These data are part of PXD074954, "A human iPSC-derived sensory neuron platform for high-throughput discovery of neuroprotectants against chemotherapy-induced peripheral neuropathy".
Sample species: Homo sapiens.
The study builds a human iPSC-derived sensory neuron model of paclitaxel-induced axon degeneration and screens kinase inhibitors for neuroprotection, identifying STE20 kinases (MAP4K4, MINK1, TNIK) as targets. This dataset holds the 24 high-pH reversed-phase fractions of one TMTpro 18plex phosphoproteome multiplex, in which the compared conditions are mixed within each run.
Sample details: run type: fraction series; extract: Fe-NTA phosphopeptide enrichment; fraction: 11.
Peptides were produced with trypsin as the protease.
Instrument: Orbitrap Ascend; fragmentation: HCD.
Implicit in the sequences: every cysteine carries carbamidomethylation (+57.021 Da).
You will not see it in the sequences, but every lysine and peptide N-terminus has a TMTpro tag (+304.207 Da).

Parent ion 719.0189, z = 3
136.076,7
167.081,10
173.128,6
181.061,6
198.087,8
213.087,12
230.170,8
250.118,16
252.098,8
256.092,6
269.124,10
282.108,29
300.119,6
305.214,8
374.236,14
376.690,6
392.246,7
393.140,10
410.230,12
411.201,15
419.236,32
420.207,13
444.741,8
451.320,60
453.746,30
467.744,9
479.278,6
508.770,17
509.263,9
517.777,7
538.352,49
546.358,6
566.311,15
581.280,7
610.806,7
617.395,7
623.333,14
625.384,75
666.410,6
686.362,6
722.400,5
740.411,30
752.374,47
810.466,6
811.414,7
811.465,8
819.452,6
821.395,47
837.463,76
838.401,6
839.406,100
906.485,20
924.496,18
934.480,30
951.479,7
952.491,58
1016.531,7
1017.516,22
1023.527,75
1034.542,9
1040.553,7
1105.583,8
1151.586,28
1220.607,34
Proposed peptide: SSSGESLAQS(ph)PDSSK - very high
PTMs: phosphorylation on S10 | Elemental formula: C73[13C]14H146N19[15N]4O37P | Calculated monoisotopic mass: 2154.0339 Da | Precursor error: +0.5 ppm | Bond coverage: 14 of 14 | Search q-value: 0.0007 | Species: Homo sapiens | Observed mass: 2154.035 Da
Interpreted peaks:
m/z 213.087: int PD
m/z 282.108: int PDS-H2O
m/z 300.119: int PDS
m/z 305.214: whole tag
m/z 392.246: b1
m/z 410.230: y5-H2O^2
m/z 419.236: y5^2
m/z 451.320: y1
m/z 453.746: y6-H3PO4^2
m/z 479.278: b2
m/z 517.777: y7-H3PO4^2
m/z 538.352: y2
m/z 566.311: b3
m/z 623.333: b4
m/z 625.384: y3
m/z 686.362: prec-H3PO4^3
m/z 722.400: y4-H2O
m/z 740.411: y4
m/z 752.374: b5
m/z 811.414: a6
m/z 819.452: y5-H2O
m/z 821.395: b6-H2O
m/z 837.463: y5
m/z 839.406: b6
m/z 906.485: y6-H3PO4
m/z 924.496: a7
m/z 934.480: b7-H2O
m/z 952.491: b7
m/z 1023.527: b8
m/z 1034.542: y7-H3PO4
m/z 1105.583: y8-H3PO4
m/z 1151.586: b9
m/z 1220.607: b10-H3PO4